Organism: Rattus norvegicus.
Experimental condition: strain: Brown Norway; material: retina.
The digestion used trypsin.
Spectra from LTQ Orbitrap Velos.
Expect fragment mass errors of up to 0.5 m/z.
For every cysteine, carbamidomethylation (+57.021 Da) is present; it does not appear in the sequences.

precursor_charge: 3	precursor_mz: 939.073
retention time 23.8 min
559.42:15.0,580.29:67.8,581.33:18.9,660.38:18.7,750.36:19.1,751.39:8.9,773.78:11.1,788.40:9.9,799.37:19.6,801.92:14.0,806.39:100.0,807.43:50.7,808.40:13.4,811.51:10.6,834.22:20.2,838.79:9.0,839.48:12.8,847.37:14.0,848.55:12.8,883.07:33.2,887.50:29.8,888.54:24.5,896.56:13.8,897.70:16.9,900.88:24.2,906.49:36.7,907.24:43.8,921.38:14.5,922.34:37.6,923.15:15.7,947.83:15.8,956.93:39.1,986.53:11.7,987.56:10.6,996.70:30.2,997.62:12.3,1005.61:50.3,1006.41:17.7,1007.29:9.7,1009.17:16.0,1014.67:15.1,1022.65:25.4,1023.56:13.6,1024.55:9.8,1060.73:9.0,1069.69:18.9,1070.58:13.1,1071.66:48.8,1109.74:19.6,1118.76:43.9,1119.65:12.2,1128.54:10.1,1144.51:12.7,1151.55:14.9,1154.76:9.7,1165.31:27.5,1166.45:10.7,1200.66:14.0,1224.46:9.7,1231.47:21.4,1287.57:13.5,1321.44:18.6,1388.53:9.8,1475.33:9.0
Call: SVEPTREPGAEAES(ph)GSESEPEPGPGPR, about even, 50%; or SVEPTREPGAEAESGS(ph)ESEPEPGPGPR, less likely, 30%; or other, less likely, 20%
Too few site-determining ions to place the modification firmly.
Fragment ions, assuming the first:
580.29,y6
581.33,y6 iso1
788.40,y8-H2O
799.37,b7
806.39,y8
807.43,y8 iso1
834.22,y24 3+
847.37,y17-H3PO4 2+
883.07,y18-H3PO4 2+
896.56,y17 2+ or b8
897.70,b17 2+
906.49,parent-H3PO4 3+
1005.61,b19 2+
1009.17,y20 2+
1022.65,y10
1023.56,y10 iso1
1069.69,b21-H3PO4 2+
1118.76,b21 2+
1151.55,y11 or y22 2+
1224.46,b12